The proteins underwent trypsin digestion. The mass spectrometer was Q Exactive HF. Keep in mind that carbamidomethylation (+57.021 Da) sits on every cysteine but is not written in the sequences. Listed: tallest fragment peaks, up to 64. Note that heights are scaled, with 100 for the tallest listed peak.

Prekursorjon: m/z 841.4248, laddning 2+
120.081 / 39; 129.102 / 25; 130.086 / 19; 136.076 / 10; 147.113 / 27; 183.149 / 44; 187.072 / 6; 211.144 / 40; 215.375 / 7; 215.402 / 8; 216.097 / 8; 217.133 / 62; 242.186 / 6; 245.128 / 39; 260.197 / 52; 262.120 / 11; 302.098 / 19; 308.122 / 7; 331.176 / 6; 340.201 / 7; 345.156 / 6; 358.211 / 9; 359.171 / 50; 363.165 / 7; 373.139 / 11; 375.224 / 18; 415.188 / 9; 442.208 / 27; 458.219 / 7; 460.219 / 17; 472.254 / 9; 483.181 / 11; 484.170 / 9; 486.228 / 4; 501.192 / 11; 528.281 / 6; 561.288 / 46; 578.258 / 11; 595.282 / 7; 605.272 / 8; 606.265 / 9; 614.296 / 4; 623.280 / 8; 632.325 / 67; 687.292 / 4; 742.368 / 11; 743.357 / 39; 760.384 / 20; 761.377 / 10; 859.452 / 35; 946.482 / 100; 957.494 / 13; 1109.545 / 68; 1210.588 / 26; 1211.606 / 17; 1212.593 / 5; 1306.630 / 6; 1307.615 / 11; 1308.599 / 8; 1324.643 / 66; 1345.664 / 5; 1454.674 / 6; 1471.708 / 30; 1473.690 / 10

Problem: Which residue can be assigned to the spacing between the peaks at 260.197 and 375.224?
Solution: The residue mass of aspartate (D) is 115.027, which matches the gap of 115.027.

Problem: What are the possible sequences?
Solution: LPFNTYSVQAGEDLK - 99%

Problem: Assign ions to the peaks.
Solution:
120.081 → immonium F
129.102 → y(1)-H2O
130.086 → y(1)-NH3
136.076 → immonium Y
147.113 → y(1)
183.149 → a(2)
187.072 → int(GE)
211.144 → b(2)
216.097 → int(NT)
217.133 → int(PF-CO)
242.186 → y(2)-H2O
245.128 → int(PF)
260.197 → y(2)
262.120 → int(FN)
302.098 → int(GED)
340.201 → b(3)-H2O
345.156 → int(FNT-H2O)
358.211 → b(3)
359.171 → int(PFN)
363.165 → int(FNT)
375.224 → y(3)
460.219 → int(PFNT)
472.254 → b(4)
561.288 → y(5)
623.280 → int(PFNTY)
632.325 → y(6)
742.368 → y(7)-H2O
743.357 → y(7)-NH3
760.384 → y(7)
859.452 → y(8)
946.482 → y(9)
1109.545 → y(10)
1210.588 → y(11)
1306.630 → y(12)-H2O
1307.615 → b(12)
1324.643 → y(12)
1454.674 → y(13)-NH3
1471.708 → y(13)

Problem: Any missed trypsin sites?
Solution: No, none.

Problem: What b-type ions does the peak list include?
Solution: b2, b3, b4 and b12.

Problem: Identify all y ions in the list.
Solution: y1, y2, y3, y5, y6, y7, y8, y9, y10, y11, y12 and y13.